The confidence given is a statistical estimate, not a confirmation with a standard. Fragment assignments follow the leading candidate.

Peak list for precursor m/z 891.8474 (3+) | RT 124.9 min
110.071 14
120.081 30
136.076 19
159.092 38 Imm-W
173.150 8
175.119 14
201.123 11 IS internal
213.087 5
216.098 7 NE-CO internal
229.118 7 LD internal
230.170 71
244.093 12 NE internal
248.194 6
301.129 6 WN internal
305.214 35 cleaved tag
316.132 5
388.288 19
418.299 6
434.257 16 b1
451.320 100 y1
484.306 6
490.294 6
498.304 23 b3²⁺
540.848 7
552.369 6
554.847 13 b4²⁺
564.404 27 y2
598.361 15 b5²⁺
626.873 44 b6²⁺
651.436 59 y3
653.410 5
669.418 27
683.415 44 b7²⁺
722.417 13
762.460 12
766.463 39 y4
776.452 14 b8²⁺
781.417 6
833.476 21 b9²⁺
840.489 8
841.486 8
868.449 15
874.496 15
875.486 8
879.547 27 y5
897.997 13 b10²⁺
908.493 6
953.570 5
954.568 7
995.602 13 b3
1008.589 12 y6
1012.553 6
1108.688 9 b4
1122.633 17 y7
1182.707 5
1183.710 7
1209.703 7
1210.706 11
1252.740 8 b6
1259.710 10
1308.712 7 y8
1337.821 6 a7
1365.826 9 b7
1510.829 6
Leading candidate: (+304.21)-EK(+304.21)EISGLWNELDSLK(+304.21)
Estimated probability: 0.99
Calculated monoisotopic mass: 2672.5207 Da
Matched intensity: 61%
Bond coverage: 13 of 14
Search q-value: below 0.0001

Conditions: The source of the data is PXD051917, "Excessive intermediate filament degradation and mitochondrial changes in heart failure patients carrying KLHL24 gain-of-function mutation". Taxon: Homo sapiens. Proteolytic enzyme: trypsin. Tandem mass spectra were obtained on Orbitrap Exploris 480 by means of HCD fragmentation.